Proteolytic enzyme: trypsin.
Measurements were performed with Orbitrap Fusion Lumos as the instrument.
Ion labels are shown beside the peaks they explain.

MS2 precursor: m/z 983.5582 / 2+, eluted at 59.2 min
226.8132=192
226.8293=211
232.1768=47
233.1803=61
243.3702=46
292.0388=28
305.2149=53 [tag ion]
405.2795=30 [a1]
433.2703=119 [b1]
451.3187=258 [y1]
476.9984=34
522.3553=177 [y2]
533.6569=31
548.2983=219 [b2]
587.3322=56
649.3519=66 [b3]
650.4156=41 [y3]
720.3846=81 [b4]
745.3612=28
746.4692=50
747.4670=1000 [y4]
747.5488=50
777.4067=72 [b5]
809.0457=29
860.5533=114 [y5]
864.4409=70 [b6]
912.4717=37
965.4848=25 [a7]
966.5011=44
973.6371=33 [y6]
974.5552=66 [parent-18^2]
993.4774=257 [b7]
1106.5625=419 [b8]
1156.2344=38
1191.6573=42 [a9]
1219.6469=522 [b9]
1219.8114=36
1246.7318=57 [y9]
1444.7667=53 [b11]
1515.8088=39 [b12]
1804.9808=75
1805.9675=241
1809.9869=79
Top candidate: [TMTpro]-QDTAGSELLPQAK[TMTpro]
Certainty: 99%
Monoisotopic mass: 1965.1028 Da; Error: -0.5 ppm; Intensity explained: 73%; Cleavages seen: 12 of 12; Precursor neutral mass: 1965.102 Da; Stretches of unproven order: none